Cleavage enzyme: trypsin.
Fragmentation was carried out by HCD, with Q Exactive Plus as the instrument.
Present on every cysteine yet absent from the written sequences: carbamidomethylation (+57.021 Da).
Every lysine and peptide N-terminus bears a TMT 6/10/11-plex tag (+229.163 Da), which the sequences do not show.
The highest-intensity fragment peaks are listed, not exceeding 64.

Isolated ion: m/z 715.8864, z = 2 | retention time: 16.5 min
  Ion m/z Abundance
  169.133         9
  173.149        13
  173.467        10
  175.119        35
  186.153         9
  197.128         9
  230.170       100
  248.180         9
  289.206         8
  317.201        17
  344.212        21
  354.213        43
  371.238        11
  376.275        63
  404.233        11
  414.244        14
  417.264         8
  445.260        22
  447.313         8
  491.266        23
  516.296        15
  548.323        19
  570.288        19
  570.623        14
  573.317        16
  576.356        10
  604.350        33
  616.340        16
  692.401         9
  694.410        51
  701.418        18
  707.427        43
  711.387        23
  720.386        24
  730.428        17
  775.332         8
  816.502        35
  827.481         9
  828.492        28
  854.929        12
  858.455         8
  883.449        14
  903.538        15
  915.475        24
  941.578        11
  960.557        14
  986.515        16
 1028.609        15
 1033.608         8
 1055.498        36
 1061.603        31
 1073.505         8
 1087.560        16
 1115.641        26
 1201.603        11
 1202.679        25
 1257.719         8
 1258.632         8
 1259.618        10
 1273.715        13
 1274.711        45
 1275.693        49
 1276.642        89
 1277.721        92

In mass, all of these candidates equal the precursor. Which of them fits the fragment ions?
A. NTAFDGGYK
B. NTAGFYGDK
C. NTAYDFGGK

Answer: B

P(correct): 0.99
Peaks accounted for:
intact tag	230.170
y1+	376.275
b8+	1055.498
b5+	720.386
y6+	915.475
y4+	711.387
b2+	445.260
b1+	344.212
y3+	548.323
y7+	986.515
b4+	573.317
y8+	1087.560
b3+	516.296
b6+	883.449
a2+	417.264
y5+	858.455